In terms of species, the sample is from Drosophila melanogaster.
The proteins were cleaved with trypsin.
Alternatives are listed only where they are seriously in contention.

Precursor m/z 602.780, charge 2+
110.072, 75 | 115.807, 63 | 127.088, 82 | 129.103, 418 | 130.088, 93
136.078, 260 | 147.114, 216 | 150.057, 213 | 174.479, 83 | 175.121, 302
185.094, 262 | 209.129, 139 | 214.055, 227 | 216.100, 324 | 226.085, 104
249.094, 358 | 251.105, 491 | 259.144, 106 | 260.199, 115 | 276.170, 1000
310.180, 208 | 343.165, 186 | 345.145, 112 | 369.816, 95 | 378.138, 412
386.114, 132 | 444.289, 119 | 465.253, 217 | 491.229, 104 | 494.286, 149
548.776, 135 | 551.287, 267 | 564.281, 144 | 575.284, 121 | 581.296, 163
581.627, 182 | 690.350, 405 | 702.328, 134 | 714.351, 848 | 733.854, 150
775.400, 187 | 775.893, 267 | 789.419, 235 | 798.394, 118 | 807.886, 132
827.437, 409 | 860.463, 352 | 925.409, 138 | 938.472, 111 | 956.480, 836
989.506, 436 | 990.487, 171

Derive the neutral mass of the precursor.
First m/z − 1.00728, then × 2: 1203.545 Da.

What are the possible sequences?
  TM[+15.9949]EIYSSTTR [99%]

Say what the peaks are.
175.121 [y1]; 276.170 [y2]; 551.287 [y5]; 714.351 [y6]; 827.437 [y7]; 956.480 [y8]; 249.094 [b2]; 378.138 [b3]; 259.144 [y2-NH3]; 938.472 [y8-H2O]; 185.094 [b2-CH4SO]; 136.078 [imm(Y)]